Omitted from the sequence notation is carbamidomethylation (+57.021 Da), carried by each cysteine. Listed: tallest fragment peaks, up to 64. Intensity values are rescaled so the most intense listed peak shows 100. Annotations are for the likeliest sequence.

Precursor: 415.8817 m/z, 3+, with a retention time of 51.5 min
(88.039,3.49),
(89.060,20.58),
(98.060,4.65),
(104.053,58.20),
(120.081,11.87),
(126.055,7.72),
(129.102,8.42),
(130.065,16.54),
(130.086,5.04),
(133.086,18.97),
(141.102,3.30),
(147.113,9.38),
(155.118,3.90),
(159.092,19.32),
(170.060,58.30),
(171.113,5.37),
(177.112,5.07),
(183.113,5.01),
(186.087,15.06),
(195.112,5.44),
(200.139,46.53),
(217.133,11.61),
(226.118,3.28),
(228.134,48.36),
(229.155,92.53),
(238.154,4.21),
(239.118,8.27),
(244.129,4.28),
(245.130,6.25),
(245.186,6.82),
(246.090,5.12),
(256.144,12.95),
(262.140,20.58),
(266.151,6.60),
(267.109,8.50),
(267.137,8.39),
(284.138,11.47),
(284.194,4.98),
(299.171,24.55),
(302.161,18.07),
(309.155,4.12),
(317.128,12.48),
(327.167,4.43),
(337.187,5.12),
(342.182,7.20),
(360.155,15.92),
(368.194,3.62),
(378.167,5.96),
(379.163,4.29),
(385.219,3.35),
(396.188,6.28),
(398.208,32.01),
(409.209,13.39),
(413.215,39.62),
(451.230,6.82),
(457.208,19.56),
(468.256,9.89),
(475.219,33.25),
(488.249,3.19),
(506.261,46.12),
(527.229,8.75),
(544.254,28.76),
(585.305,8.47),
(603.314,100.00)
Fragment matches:
147.113 → y1
262.140 → y2
409.209 → y3
506.261 → y4
603.314 → y5
302.161 → y5^2+
228.134 → b2
299.171 → b3
413.215 → b4
544.254 → b5
129.102 → y1-H2O
130.086 → y1-NH3
244.129 → y2-H2O
488.249 → y4-H2O
585.305 → y5-H2O
396.188 → b4-NH3
527.229 → b5-NH3
200.139 → a2
385.219 → a4
186.087 → int AN
195.112 → int PP
217.133 → int PF-CO
245.130 → int PF
246.090 → int NM
317.128 → int ANM
342.182 → int PPF
360.155 → int PFD
457.208 → int PPFD
88.039 → imm(D)
104.053 → imm(M)
120.081 → imm(F)
Best hit: NIANMVPPFDK
Estimated confidence: firm, 99%
PTMs: none
Molecular formula: C56H88N14O16S
Precursor mass error: +0.7 ppm
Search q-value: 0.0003
Order not fixed by the main ion series: N1-I2

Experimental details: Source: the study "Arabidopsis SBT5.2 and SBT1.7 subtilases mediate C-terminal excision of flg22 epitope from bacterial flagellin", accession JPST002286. Sample details: organism: Arabidopsis thaliana; strain: Columbia; material: leaf apoplastic fluid; genotype: wild type; extract: Lys-C/trypsin digest. For digestion, trypsin was used. The mass spectrometer used was Q Exactive, with HCD as the fragmentation method.